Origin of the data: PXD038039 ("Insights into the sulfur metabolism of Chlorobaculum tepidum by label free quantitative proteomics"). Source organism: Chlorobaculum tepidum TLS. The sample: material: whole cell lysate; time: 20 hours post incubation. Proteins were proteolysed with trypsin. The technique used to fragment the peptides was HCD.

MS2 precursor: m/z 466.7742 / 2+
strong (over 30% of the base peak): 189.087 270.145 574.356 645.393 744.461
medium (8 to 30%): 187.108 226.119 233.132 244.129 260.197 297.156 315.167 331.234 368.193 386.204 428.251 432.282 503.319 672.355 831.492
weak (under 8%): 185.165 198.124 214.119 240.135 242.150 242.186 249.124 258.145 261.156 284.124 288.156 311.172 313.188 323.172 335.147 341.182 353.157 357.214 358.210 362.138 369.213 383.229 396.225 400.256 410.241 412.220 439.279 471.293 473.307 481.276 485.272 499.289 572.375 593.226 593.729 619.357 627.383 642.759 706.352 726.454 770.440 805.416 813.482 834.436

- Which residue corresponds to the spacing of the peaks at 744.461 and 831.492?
  It works out to 87.031, which fits serine (S) (residue mass 87.032).

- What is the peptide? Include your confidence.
  * TSVAAATALK (0.99)

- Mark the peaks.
  SV internal = 187.11, b2 = 189.09, AAA internal = 214.12, AAT-H2O internal = 226.12, SVA-H2O internal = 240.14, VAA internal = 242.15, y2-H2O = 242.19, AAT internal = 244.13, SVA internal = 258.15, y2 = 260.20, b3-H2O = 270.15, b3 = 288.16, VAAA internal = 313.19, AAAT internal = 315.17, y3 = 331.23, b4-H2O = 341.18, ATAL internal = 357.21, b5-H2O = 412.22, y4 = 432.28, y5 = 503.32, y6 = 574.36, y7-H2O = 627.38, y7 = 645.39, y8-H2O = 726.45, y8 = 744.46, y9-H2O = 813.48, y9 = 831.49

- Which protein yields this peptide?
  arsenite-transporting ATPase (CT0980, Q8KDR5), residues 15 to 24.

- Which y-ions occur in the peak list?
  y2, y3, y4, y5, y6, y7, y8 and y9.